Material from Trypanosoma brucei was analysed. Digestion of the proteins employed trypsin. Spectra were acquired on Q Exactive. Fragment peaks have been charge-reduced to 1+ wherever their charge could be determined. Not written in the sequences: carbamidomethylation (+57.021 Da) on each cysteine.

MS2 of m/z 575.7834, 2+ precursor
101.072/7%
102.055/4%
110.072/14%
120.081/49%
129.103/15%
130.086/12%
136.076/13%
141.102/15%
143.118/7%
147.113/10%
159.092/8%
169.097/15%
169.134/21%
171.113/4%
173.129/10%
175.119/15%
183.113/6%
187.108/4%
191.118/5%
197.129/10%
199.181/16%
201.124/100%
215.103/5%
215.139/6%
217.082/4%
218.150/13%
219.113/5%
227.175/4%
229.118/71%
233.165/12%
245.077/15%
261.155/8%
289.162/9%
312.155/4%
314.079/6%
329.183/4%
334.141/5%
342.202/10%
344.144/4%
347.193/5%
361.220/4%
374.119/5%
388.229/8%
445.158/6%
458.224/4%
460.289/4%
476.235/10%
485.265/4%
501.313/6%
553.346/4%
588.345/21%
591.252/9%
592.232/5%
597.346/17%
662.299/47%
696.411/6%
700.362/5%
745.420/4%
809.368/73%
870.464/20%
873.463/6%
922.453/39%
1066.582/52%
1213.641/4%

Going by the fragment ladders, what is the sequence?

The precursor m/z of 575.7834 at charge 2+ translates to a neutral mass of 1149.552 Da.

y series (read from the C-terminus; start 19.018, water plus a proton):
y1 147.113: +128.095 = K
y2 218.150: +71.037 = A
y3 347.193: +129.043 = E
y4 476.235: +129.042 = E
y 662.299: +186.064 = possibly W, or A + D, or E + G (order not shown)
y 809.368: +147.069 = F
y 922.453: +113.085 = L/I
Difference between MH+ and the last y ion: 228.11 = possibly D + L/I, or E + V, or M + P (order not shown)

The b series goes from the N-terminus, and its starting value is a proton (1.007):
b2 229.118: +228.111 = possibly D + L/I, or E + V, or M + P (order not shown)
b3 342.202: +113.084 = L/I

Reading, N- to C-terminus: [228.111]LF[186.064]EEAK (unresolved stretches are given as masses). L stands for leucine or isoleucine, which have the same mass.

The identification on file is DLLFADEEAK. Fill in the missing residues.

Gap 228.111 -> DL (228.111)
Gap 186.064 -> AD (186.064)
The whole peptide comes to 1149.555 Da, against 1149.552 measured.

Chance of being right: 99%
Peak annotations:
ion	m/z
imm. E	102.055
imm. F	120.081
y1-H2O	129.103
y1-NH3	130.086
y1	147.113
internal FA-CO	191.118
internal LL-CO	199.181
a2	201.124
internal DE-CO	217.082
y2	218.150
internal FA	219.113
internal LL	227.175
b2	229.118
internal DE	245.077
y3-H2O	329.183
internal FAD	334.141
b3	342.202
y3	347.193
internal DEE	374.119
internal ADEE	445.158
y4-H2O	458.224
y4	476.235
y6	662.299
y7	809.368
y8	922.453